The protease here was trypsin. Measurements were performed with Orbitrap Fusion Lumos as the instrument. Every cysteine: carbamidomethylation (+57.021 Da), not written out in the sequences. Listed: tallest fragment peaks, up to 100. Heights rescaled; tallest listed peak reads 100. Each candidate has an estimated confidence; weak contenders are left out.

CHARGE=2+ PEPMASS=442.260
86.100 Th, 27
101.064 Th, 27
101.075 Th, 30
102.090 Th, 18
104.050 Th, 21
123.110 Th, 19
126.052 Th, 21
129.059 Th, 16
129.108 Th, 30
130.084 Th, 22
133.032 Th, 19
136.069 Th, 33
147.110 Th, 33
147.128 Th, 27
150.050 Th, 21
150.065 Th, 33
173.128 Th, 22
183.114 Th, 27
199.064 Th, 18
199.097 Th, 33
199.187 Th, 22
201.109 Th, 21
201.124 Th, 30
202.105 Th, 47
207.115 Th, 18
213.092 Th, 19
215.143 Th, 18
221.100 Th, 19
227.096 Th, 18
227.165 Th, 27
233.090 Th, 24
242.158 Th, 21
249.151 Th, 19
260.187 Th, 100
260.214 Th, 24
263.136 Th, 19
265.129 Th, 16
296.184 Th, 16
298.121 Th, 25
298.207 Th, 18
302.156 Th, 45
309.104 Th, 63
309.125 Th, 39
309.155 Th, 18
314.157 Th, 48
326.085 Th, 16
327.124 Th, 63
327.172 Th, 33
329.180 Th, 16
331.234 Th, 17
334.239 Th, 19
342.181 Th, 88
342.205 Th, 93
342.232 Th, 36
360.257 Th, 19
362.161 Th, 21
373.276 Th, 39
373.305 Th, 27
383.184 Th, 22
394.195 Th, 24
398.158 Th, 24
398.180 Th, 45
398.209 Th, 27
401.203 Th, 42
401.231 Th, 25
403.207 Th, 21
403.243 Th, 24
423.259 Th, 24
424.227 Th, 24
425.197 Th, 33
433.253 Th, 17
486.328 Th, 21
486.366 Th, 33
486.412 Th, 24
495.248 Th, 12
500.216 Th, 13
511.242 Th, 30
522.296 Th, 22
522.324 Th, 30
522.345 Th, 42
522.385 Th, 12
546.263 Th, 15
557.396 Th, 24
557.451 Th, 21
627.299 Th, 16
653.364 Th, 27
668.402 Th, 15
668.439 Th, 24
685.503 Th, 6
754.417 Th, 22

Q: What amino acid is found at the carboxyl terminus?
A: The residue is lysine (K).

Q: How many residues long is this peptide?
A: Its length is 8 residues.

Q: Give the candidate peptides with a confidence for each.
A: {"(-17.03)-QSQALILK": "90%"}

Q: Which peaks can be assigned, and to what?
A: 130.084: y(1)-NH3; 147.110: y(1); 199.064: b(2); 260.187: y(2); 309.125: b(3)-H2O; 327.124: b(3); 373.276: y(3); 398.158: b(4); 433.253: p-H2O^2; 486.366: y(4); 511.242: b(5); 557.396: y(5); 668.439: y(6)-NH3